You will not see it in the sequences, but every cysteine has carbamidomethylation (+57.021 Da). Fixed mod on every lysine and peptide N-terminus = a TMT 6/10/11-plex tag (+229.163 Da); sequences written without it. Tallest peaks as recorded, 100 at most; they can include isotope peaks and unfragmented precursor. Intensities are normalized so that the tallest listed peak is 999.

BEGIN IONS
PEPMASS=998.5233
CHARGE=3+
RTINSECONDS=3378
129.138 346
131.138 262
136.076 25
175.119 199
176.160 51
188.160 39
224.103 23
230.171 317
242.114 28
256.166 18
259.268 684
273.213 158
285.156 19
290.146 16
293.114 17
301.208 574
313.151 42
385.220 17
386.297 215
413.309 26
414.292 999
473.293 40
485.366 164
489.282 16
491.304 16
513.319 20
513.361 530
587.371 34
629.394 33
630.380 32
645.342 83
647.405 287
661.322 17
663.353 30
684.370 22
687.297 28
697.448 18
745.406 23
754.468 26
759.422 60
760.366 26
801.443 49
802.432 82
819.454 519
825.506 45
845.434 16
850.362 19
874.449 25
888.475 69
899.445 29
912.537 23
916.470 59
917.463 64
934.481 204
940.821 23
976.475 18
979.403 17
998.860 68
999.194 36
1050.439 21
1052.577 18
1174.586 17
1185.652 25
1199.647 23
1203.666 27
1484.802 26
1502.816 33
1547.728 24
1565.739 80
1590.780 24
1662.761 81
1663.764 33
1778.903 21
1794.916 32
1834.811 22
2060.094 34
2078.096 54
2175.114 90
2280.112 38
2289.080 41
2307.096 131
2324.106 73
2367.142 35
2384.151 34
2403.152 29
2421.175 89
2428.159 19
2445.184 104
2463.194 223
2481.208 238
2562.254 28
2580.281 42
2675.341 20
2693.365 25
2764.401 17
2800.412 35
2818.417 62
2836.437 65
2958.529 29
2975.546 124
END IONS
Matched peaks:
129.138 tag reporter
131.138 tag reporter
136.076 imm Y
175.119 y1+
224.103 internal PSG-H2O
230.171 intact tag
242.114 internal PSG
273.213 a1+
290.146 y2+
293.114 internal EY
301.208 b1+
313.151 internal PSGA
385.220 internal LRD
386.297 a2+
414.292 b2+
473.293 internal DK
485.366 a3+
513.361 b3+
629.394 y3-H2O+
630.380 y3-NH3+
645.342 internal DGDK
647.405 y3+
697.448 b5+
745.406 y4-NH3+
754.468 b6+
801.443 y5-H2O+
802.432 y5-NH3+
819.454 y5+
825.506 b7+
912.537 b8+
916.470 y6-H2O+
917.463 y6-NH3+
934.481 y6+
1185.652 y8-H2O+
1199.647 b11+
1203.666 y8+
1484.802 y11-H2O+
1502.816 y11+
1794.916 y13+
2060.094 b18+
2175.114 b19+
2280.112 y19-NH3+
2367.142 y20-NH3+
2384.151 y20+
2463.194 y21-H2O+
2481.208 y21+
2562.254 y22-H2O+
2580.281 y22+
2675.341 y23-H2O+
2693.365 y23+
Best match: ALVPSGASTGEYEAVELRDGDKDR
How sure: 99%
Chemical formula: C122[13C]8H211N33[15N]2O45 | Share of listed intensity explained: 71% | Bonds covered: 16 of 23 | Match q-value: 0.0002 | Taxon: Bacillus subtilis | Stretches of unproven order: T9-E11, Y12-E13, A14-E16, L17-R18, G20-D21

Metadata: Species: Bacillus subtilis PY79. Sample conditions: strain: PY79; material: mature spores; extract: high pH reversed-phase peptide fraction; fraction: 2. Proteins were subjected to digestion with trypsin. Recorded on Orbitrap Fusion.